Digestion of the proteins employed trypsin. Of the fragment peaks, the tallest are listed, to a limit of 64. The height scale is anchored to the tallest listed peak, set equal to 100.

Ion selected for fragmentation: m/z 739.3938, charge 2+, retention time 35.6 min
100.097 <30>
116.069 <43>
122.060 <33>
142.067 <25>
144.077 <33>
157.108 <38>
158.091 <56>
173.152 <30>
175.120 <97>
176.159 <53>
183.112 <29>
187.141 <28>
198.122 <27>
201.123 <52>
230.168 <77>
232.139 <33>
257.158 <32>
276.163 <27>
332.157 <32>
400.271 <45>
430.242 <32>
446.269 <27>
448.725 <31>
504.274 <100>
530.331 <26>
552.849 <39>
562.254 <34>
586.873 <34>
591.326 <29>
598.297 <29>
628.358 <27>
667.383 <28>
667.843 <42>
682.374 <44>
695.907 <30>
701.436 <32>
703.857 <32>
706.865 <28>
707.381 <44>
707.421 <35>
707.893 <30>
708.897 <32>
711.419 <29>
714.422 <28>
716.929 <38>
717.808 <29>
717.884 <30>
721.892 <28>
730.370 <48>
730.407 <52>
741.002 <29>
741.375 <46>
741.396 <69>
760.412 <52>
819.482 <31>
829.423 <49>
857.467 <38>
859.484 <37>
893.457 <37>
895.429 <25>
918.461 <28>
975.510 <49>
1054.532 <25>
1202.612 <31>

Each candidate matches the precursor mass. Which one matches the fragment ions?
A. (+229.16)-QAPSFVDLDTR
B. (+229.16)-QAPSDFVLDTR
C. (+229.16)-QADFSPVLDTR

Answer: A ((+229.16)-QAPSFVDLDTR). A count of matched b and y ions gives 6 for A, 4 for B and 4 for C.

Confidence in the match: secure
Assignments: 175.120 y1, 276.163 y2, 504.274 y4, 760.412 b5, 859.484 b6, 1202.612 b9, 157.108 y1-H2O, 158.091 y1-NH3, 230.168 whole tag